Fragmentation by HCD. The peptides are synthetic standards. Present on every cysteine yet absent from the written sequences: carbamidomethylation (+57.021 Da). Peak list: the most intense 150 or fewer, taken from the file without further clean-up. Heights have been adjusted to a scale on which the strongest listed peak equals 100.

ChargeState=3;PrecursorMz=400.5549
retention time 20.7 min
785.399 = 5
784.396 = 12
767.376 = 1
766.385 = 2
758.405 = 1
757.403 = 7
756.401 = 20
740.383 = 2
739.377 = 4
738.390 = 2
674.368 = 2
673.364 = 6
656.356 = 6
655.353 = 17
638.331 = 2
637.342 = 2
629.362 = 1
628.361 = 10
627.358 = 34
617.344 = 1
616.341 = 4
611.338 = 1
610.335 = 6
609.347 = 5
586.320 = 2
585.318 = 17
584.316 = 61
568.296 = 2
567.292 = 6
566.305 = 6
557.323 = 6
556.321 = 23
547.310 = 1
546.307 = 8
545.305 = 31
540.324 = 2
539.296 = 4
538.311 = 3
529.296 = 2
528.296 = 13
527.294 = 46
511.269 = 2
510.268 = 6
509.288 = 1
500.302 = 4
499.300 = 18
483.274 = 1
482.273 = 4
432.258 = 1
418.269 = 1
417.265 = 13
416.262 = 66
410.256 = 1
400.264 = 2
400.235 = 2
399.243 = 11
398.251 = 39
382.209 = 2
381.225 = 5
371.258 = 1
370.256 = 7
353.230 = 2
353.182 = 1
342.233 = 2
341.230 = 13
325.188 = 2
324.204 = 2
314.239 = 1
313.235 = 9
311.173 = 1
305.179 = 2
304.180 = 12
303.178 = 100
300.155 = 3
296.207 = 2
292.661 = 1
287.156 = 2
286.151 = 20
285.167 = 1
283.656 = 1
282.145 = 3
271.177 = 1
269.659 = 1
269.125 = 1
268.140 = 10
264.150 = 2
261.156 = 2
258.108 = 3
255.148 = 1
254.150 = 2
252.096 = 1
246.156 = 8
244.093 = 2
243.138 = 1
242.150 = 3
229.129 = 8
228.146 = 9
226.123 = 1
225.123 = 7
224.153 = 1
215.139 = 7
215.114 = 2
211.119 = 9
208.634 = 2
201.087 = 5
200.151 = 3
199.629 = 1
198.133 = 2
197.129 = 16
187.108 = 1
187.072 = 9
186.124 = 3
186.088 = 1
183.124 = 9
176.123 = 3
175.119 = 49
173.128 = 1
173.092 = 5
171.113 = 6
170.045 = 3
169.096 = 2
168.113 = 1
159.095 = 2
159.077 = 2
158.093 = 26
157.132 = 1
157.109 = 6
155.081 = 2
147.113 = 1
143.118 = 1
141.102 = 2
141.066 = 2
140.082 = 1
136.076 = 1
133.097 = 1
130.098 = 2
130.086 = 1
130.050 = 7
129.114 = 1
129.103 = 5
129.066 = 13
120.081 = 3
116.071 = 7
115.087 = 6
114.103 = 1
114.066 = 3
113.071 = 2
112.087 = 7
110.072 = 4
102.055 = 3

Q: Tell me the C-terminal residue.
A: Arginine (R)

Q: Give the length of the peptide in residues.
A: Number of residues: 12.

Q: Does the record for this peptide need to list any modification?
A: No modifications to list.

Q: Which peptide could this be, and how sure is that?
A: RALGEGAELGAR
Confidence: very high

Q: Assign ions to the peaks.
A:
- 175.119: y1
- 246.156: y2
- 303.178: y3
- 416.262: y4
- 208.634: y4 2+
- 545.305: y5
- 616.341: y6
- 673.364: y7
- 228.146: b2
- 341.230: b3
- 398.251: b4
- 199.629: b4 2+
- 527.294: b5
- 264.150: b5 2+
- 584.316: b6
- 292.661: b6 2+
- 655.353: b7
- 784.396: b8
- 157.109: y1-H2O
- 158.093: y1-NH3
- 229.129: y2-NH3
- 285.167: y3-H2O
- 286.151: y3-NH3
- 211.119: b2-NH3
- 324.204: b3-NH3
- 381.225: b4-NH3
- 509.288: b5-H2O
- 510.268: b5-NH3
- 255.148: b5-H2O 2+
- 566.305: b6-H2O
- 567.292: b6-NH3
- 283.656: b6-H2O 2+
- 637.342: b7-H2O
- 638.331: b7-NH3
- 766.385: b8-H2O
- 767.376: b8-NH3
- 129.114: a1
- 200.151: a2
- 313.235: a3
- 370.256: a4
- 499.300: a5
- 556.321: a6
- 627.358: a7
- 756.401: a8
- 129.066: internal GA
- 143.118: internal LG-CO
- 159.077: internal GE-CO
- 171.113: internal LG
- 173.092: internal AE-CO
- 187.072: internal GE
- 201.087: internal AE
- 242.150: internal ALG
- 244.093: internal GEG
- 258.108: internal EGA
- 282.145: internal LGE-H2O
- 300.155: internal LGE
- 102.055: imm E
- 112.087: imm R-NH3
- 159.095: y1-NH3 isotope
- 176.123: y1 isotope
- 287.156: y3-NH3 isotope
- 304.180: y3 isotope
- 314.239: a3 isotope
- 342.233: b3 isotope
- 371.258: a4 isotope
- 417.265: y4 isotope
- 418.269: y4 2nd isotope
- 500.302: a5 isotope
- 511.269: b5-NH3 isotope
- 528.296: b5 isotope
- 529.296: b5 2nd isotope
- 546.307: y5 isotope
- 547.310: y5 2nd isotope
- 557.323: a6 isotope
- 568.296: b6-NH3 isotope
- 585.318: b6 isotope
- 586.320: b6 2nd isotope
- 617.344: y6 isotope
- 628.361: a7 isotope
- 629.362: a7 2nd isotope
- 656.356: b7 isotope
- 674.368: y7 isotope
- 757.403: a8 isotope
- 758.405: a8 2nd isotope
- 785.399: b8 isotope